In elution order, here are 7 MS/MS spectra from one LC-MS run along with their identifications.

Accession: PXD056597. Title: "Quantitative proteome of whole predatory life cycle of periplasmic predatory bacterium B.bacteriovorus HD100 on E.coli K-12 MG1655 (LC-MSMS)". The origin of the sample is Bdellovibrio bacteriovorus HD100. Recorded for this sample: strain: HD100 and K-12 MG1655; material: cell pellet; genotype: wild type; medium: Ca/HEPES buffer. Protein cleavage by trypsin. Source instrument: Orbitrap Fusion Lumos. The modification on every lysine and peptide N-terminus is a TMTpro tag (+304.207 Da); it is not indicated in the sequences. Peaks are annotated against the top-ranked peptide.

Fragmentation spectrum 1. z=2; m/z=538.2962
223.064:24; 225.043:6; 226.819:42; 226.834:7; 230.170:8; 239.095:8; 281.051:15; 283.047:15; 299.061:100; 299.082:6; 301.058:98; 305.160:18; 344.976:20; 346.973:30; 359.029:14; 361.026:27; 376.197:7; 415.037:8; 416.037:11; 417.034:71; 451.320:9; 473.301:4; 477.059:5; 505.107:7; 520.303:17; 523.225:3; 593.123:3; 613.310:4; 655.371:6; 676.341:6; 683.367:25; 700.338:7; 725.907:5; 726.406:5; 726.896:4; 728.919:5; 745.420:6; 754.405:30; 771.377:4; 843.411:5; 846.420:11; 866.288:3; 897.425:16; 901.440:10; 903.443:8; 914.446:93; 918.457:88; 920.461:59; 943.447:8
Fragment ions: y5+ (613.31), y6+ +S (700.34), b3+ +ASG (520.30), b4+ +Y (683.37), b5+ +A (754.41), y2-NH3+ (305.16), y3-NH3+ (376.20), a4+ (655.37), a5+ (726.41)
Peptide: ASGYAFR
Match confidence: 0.90
PTMs: only the fixed ones | Share of listed intensity explained: 12% | Bond coverage: 5 of 6 | Measured neutral mass: 1074.578 Da

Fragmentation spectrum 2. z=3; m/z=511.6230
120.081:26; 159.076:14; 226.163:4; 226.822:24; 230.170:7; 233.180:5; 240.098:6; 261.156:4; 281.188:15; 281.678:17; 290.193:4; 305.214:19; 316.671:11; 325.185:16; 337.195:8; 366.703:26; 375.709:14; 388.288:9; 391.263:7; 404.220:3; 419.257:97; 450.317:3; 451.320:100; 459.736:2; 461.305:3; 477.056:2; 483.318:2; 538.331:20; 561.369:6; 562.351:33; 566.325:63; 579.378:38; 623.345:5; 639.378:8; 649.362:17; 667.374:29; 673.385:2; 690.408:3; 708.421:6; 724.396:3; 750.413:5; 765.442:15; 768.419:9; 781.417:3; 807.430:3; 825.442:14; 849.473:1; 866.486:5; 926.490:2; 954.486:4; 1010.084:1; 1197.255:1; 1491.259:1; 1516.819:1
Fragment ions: y1+ +K (451.32), y1++ (226.16), y2+ +Q (579.38), y2++ (290.19), y3+ +E (708.42), y4+ +G (765.44), y5+ +T (866.49), b1+ +N (419.26), b2+ +F (566.33), b3+ +T (667.37), b4+ +T (768.42), b5+ +G (825.44), b6+ +E (954.49), y2-H2O+ (561.37), y2-NH3+ (562.35), y2-NH3++ (281.68), y3-H2O+ (690.41), b3-H2O+ (649.36), b4-H2O+ (750.41), b5-H2O+ (807.43), a1+ (391.26), a2+ (538.33), a3+ (639.38), a6+ (926.49), internal TG (159.08), imm F (120.08), cleaved tag (305.21)
Peptide: NFTTGEQK
Match confidence: 0.99
PTMs: only the fixed ones | Share of listed intensity explained: 76% | Bond coverage: 7 of 7 | Measured neutral mass: 1531.847 Da

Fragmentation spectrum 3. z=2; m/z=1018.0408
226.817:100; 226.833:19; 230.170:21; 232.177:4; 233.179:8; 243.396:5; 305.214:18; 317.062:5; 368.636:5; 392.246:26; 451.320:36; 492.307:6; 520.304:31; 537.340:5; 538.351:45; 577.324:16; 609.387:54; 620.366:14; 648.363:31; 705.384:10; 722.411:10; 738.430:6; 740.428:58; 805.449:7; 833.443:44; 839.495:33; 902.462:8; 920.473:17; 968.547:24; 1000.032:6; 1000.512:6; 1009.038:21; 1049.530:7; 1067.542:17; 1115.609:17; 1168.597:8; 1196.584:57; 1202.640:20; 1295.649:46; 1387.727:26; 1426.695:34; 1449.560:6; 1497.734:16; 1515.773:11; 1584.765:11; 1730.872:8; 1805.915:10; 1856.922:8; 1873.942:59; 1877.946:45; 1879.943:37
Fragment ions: y1+ +K (451.32), y2+ +S (538.35), y3+ +A (609.39), y4+ +M (740.43), y5+ +V (839.50), y6+ +E (968.55), y7+ +F (1115.61), y8+ +S (1202.64), y10+ +GQ (1387.73), y12+ +GA (1515.77), b1+ +S (392.25), b2+ +Q (520.30), b3+ +G (577.32), b4+ +A (648.36), b5+ +G (705.38), b6+ +Q (833.44), b7+ +S (920.47), b8+ +F (1067.54), b9+ +E (1196.58), b10+ +V (1295.65), b11+ +M (1426.70), b12+ +A (1497.73), b13+ +S (1584.77), y4-H2O+ (722.41), b7-H2O+ (902.46), b8-H2O+ (1049.53), a2+ (492.31), a4+ (620.37), a6+ (805.45), a9+ (1168.60), precursor-H2O++ (1009.04), cleaved tag (305.21)
Peptide: SQGAGQSFEVMASK
Match confidence: 0.99
PTMs: only the fixed ones | Share of listed intensity explained: 68% | Bond coverage: 13 of 13 | Measured neutral mass: 2034.067 Da

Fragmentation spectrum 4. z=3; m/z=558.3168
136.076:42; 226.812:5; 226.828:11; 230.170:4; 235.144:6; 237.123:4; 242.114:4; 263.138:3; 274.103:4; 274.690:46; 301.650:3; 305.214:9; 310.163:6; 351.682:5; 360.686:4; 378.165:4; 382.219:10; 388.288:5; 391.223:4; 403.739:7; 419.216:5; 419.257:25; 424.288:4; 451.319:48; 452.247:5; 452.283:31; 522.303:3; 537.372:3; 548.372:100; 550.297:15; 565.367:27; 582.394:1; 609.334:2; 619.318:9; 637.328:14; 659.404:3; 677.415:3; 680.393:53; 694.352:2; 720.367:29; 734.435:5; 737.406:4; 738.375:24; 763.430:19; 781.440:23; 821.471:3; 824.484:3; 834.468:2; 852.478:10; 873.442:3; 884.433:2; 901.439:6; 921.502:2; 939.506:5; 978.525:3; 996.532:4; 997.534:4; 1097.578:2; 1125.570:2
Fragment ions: y1+ +K (451.32), y2+ +P (548.37), y2++ (274.69), y3+ +E (677.42), y4+ +G (734.44), y5+ +S (821.47), b1+ +F (452.28), b2+ +I (565.37), b3+ +D (680.39), b4+ +T (781.44), b5+ +A (852.48), b6+ +S (939.51), b7+ +G (996.53), b8+ +E (1125.57), y3-H2O+ (659.40), b4-H2O+ (763.43), b5-H2O+ (834.47), b6-H2O+ (921.50), b7-H2O+ (978.53), a1+ (424.29), a2+ (537.37), a5+ (824.48), a8+ (1097.58), internal SGE (274.10), cleaved tag (305.21), b7+ isotope (997.53)
Peptide: FIDTASGEPK
Match confidence: 0.99
PTMs: only the fixed ones | Share of listed intensity explained: 60% | Bond coverage: 9 of 9 | Measured neutral mass: 1671.929 Da

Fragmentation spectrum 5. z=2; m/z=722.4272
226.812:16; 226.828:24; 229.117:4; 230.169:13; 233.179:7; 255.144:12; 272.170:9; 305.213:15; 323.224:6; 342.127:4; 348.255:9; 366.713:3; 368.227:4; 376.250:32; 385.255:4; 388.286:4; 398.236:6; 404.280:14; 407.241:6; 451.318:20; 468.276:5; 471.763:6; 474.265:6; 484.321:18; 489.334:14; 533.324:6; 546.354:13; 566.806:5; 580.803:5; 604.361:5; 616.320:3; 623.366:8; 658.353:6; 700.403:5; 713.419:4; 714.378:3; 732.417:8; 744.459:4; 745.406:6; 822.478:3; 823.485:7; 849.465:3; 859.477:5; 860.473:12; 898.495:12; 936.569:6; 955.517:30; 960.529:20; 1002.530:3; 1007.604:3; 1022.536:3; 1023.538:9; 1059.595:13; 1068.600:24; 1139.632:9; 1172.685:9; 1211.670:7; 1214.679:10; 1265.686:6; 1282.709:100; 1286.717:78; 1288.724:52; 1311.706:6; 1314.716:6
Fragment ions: y2+ +PR (272.17), y3+ +L (385.26), y4+ +V (484.32), y6+ +SE (700.40), y8+ +PT (898.50), y9+ +G (955.52), y10+ +L (1068.60), b1+ +A (376.25), b2+ +L (489.33), b3+ +G (546.35), b5+ +PT (744.46), b7+ +SE (960.53), b8+ +V (1059.60), b9+ +L (1172.69), y2-NH3+ (255.14), y3-NH3+ (368.23), a1+ (348.26), precursor-H2O++ (713.42), cleaved tag (305.21)
Peptide: ALGPTSEVLPR
Match confidence: 0.99
PTMs: only the fixed ones | Share of listed intensity explained: 32% | Bond coverage: 7 of 10 | Measured neutral mass: 1442.840 Da
Probably co-isolated: LDAQQYHALTVGDK, 3+, precursor 723.07. Ions: y1+ (451.32), b2+ (533.32), b3+ (604.36), y3+ (623.37), b4+ (732.42), y5+ (823.49), b5+ (860.47), y6+ (936.57), y7+ (1007.60), b6+ (1023.54)

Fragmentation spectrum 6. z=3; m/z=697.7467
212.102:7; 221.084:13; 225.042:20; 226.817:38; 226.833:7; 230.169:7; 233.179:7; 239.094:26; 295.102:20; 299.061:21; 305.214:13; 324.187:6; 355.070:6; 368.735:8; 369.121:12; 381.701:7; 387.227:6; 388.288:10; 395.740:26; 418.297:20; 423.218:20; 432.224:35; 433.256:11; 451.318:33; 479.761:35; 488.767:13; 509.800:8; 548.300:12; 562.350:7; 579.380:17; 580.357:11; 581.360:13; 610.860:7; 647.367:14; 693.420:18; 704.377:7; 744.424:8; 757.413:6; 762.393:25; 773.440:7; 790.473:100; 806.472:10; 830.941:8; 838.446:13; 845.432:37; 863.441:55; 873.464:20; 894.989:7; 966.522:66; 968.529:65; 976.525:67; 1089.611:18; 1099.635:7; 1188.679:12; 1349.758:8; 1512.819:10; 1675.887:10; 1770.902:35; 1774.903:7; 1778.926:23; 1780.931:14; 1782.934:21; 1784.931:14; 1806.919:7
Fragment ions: y1+ +K (451.32), y2+ +Q (579.38), y3+ +N (693.42), y4+ +P (790.47), y4++ (395.74), b2+ +EN (548.30), b3+ +V (647.37), b4+ +D (762.39), b5+ +T (863.44), b6+ +L (976.53), b7+ +I (1089.61), b8+ +V (1188.68), y2-NH3+ (562.35), y4-NH3+ (773.44), y4-NH3++ (387.23), b5-H2O+ (845.43), cleaved tag (305.21)
Peptide: ENVDTLIVIPNQK
Match confidence: 0.99
PTMs: only the fixed ones | Share of listed intensity explained: 38% | Bond coverage: 11 of 12 | Measured neutral mass: 2090.218 Da
Probably co-isolated: LYYELLEEREK, 3+, precursor 698.40. Ions: y2+ (580.36), b2+ (581.36), b3+ (744.42), b4+ (873.46), b6+ (1099.64), y8+ (1349.76), y9+ (1512.82), y10+ (1675.89)

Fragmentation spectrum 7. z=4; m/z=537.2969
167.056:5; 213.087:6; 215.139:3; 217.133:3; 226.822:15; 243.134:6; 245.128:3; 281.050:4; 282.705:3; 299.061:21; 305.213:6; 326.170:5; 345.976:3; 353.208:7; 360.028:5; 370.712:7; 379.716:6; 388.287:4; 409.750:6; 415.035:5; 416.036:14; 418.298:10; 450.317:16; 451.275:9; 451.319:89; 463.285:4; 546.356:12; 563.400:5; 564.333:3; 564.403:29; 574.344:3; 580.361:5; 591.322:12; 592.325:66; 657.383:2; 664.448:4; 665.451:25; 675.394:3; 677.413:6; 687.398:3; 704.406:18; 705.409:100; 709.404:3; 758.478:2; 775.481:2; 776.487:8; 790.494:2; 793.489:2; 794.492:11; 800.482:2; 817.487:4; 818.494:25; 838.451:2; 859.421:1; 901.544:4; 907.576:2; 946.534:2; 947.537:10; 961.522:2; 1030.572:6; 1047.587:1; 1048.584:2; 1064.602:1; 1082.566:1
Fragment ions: y1+ +K (451.32), y2+ +E (580.36), y3+ +E (709.40), y4+ +E (838.45), y6+ +PF (1082.57), b1+ +I (418.30), b2+ +Q (546.36), b6+ (901.54), b7+ +Y (1064.60), cleaved tag (305.21)
Peptide: IQIGNAYPFEEEK
Match confidence: 0.99
PTMs: only the fixed ones | Share of listed intensity explained: 20% | Bond coverage: 8 of 12 | Measured neutral mass: 2145.158 Da
Probably co-isolated: SAELLETLK, 3+, precursor 538.00. Ions: b2+ (463.29), y2+ (564.40), b3+ (592.33), y3+ (665.45), b4+ (705.41), y4+ (794.49), b5+ (818.49), y5+ (907.58), b6+ (947.54), b7+ (1048.58)